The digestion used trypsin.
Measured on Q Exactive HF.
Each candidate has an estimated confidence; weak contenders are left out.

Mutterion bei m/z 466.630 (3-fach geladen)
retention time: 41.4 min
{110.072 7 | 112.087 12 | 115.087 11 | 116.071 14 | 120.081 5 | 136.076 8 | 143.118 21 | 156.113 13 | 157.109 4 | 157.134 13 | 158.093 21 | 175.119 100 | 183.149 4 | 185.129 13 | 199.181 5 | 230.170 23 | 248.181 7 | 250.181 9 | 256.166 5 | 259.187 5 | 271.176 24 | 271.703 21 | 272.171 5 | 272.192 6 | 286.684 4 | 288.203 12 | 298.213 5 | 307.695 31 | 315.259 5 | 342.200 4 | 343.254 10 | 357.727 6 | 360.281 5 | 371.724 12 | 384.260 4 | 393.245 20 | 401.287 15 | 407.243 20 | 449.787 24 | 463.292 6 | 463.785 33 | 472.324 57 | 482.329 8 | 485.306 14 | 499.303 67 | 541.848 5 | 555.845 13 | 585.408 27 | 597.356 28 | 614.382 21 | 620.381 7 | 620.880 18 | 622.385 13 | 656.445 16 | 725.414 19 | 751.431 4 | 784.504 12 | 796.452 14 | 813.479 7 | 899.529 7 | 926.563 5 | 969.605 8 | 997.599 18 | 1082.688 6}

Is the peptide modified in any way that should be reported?
Yes. Modification(s): a TMT 6/10/11-plex tag on the N-terminus.

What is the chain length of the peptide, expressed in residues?
10 residues long.

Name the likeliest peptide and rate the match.
(tmt)-LRDQAIAIIR (prob. 99%)

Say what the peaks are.
112.087 is immonium R-NH3, 157.109 is y1-H2O, 157.134 is int. AI-CO, 158.093 is y1-NH3, 175.119 is y1, 185.129 is int. AI, 230.170 is whole tag, 250.181 is b2++, 256.166 is int. AIA, 271.176 is y2-NH3, 288.203 is y2, 298.213 is int. IAI, 307.695 is b3++, 315.259 is a1, 343.254 is b1, 371.724 is b4++, 384.260 is y3-NH3, 401.287 is y3, 407.243 is b5++, 463.785 is b6++, 472.324 is y4, 482.329 is b2-NH3, 499.303 is b7++, 555.845 is b8++, 585.408 is y5, 597.356 is b3-NH3, 614.382 is b3, 656.445 is y6, 725.414 is b4-NH3, 784.504 is y7, 796.452 is b5-NH3, 813.479 is b5, 899.529 is y8, 926.563 is b6, 969.605 is a7, 997.599 is b7

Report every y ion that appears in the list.
y1, y2, y3, y4, y5, y6, y7 and y8.

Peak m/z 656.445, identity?
m/z 656.445 represents y6, namely the last 6 residues (AIAIIR), charge 1+.